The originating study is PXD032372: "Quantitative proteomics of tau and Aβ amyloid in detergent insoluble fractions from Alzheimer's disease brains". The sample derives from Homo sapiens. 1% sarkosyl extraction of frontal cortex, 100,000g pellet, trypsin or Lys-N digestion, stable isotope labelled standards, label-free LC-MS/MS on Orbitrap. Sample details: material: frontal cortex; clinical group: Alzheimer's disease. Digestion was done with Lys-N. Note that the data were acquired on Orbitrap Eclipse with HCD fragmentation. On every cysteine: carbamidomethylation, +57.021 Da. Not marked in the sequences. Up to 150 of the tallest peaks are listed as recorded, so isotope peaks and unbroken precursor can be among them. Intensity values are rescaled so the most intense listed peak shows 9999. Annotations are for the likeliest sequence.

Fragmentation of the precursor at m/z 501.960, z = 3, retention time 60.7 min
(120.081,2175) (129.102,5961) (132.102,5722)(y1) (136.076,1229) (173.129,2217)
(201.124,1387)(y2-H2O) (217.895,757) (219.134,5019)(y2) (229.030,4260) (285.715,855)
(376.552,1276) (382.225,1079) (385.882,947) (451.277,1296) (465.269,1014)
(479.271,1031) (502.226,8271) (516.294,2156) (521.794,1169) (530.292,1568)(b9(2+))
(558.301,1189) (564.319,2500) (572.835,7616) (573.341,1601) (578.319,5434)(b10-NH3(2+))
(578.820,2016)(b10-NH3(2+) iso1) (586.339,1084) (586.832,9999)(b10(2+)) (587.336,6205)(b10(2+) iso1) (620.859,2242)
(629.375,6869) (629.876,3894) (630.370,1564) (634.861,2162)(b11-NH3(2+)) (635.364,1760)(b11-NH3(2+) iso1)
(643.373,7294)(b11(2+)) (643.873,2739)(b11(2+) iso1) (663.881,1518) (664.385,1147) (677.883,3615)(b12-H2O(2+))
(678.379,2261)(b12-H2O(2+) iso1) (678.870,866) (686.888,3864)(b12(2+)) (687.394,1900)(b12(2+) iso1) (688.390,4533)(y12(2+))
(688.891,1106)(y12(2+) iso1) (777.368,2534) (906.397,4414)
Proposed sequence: KDVSRMRSVLISL (0.98)
Mods: none | Formula: C64H118N20O19S | Bonds covered: 5 of 12 | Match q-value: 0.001 | Protein match: Clathrin light chain A (CLTA, P09496) | Position in protein: 229-241 | Species: Homo sapiens | Precursor neutral mass: 1502.858 Da